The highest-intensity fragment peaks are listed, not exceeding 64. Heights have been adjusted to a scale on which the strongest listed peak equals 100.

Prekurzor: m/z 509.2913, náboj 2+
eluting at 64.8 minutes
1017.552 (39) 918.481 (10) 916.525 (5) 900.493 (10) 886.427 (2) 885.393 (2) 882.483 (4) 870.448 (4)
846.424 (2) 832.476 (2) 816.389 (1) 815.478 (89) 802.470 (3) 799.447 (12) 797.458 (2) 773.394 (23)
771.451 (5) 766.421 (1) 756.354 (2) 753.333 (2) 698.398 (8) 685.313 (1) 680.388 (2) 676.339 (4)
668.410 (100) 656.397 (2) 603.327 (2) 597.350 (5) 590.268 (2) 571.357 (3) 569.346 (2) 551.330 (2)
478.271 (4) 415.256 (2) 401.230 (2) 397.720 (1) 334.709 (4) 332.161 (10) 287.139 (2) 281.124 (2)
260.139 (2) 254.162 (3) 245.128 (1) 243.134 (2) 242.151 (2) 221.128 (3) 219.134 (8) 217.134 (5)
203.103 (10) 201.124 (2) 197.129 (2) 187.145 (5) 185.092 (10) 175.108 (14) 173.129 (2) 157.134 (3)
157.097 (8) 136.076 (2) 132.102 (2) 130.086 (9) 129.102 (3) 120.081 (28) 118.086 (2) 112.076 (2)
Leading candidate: TTFPRPVTV (0.99)
Mods: none; Chemical formula: C47H76N12O13; Theoretical neutral mass: 1016.5655 Da; Error: +2.5 ppm; Explained intensity: 65%; Cleavages seen: 7 of 8; Protein's organism: Homo sapiens; Neutral mass: 1016.568 Da; Residues the ladder does not order: P6-V7
Peak labels: 118.086 y1 | 219.134 y2 | 415.256 y4 | 571.357 y5 | 668.410 y6 | 334.709 y6²⁺ | 815.478 y7 | 916.525 y8 | 203.103 b2 | 603.327 b5 | 799.447 b7 | 900.493 b8 | 201.124 y2-H2O | 185.092 b2-H2O | 332.161 b3-H2O | 882.483 b8-H2O | 175.108 a2 | 771.451 a7 | 197.129 int. PV | 217.134 int. FP-CO | 245.128 int. FP | 254.162 int. PR | 401.230 int. FPR | 551.330 int. PRPVT | 120.081 imm(F)

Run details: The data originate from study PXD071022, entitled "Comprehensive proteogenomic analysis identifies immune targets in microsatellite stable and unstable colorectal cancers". Origin (species): Homo sapiens. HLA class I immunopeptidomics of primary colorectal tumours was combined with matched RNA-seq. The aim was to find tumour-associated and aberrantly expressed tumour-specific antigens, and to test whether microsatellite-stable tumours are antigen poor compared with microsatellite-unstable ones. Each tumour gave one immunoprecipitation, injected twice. Sample conditions: material: primary tumor tissue (colon); clinical group: colorectal adenocarcinoma; extract: HLA class I peptides (W6/32 immunoprecipitation). The workflow contained no protease digestion step. The spectra were recorded on Orbitrap Ascend.